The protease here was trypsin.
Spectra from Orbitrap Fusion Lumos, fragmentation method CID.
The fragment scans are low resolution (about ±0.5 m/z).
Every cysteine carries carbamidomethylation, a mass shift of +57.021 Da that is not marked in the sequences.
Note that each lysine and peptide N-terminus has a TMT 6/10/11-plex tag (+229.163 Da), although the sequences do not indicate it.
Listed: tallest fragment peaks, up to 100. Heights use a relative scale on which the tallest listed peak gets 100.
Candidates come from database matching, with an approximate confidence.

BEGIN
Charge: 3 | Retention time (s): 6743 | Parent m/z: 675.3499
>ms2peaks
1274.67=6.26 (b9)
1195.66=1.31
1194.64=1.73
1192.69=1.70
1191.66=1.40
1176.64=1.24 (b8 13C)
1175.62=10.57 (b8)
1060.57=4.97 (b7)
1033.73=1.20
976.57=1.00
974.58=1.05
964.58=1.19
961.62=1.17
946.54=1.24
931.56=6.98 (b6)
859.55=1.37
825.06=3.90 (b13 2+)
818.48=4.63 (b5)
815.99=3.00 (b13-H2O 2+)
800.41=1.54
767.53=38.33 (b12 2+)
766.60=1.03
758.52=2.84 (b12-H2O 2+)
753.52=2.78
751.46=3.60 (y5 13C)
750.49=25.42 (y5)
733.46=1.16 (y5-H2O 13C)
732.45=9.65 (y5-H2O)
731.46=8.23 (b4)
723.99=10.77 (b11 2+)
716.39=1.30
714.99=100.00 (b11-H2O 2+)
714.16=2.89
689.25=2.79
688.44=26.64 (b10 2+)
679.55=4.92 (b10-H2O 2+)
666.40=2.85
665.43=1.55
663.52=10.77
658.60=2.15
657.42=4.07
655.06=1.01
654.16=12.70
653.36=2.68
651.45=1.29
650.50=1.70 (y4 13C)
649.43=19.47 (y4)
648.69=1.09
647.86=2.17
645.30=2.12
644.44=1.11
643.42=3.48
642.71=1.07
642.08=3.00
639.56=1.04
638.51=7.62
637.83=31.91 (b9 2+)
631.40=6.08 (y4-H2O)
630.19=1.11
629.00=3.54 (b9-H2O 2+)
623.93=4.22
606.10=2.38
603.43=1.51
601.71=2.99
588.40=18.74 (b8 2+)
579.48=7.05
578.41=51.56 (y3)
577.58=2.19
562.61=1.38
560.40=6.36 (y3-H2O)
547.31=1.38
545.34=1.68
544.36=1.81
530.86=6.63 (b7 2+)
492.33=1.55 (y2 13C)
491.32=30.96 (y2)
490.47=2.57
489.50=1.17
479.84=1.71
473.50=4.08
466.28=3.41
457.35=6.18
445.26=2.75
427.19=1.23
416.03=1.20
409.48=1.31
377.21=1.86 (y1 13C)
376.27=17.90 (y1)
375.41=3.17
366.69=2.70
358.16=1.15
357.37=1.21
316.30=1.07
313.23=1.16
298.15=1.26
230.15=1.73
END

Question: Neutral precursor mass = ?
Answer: Subtract 1.00728 from the m/z and multiply the result by 3: 2023.028 Da.

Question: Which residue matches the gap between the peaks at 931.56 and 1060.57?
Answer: The separation is 129.01, consistent with glutamate (E) at residue mass 129.04.

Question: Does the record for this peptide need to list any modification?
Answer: No modifications to list.

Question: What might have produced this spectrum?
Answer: SNNWSLEDVTASDK (near certain)

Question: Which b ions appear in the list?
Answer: b4, b5, b6, b7, b8, b9, b10, b11, b12 and b13.

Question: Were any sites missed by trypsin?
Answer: There are none.

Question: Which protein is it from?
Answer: Maternal embryonic leucine zipper kinase (MELK, Q14680), residues 352 to 365.

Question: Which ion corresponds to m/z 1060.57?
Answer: The signal at m/z 1060.57 corresponds to b7, namely the first 7 residues (SNNWSLE), charge 1+.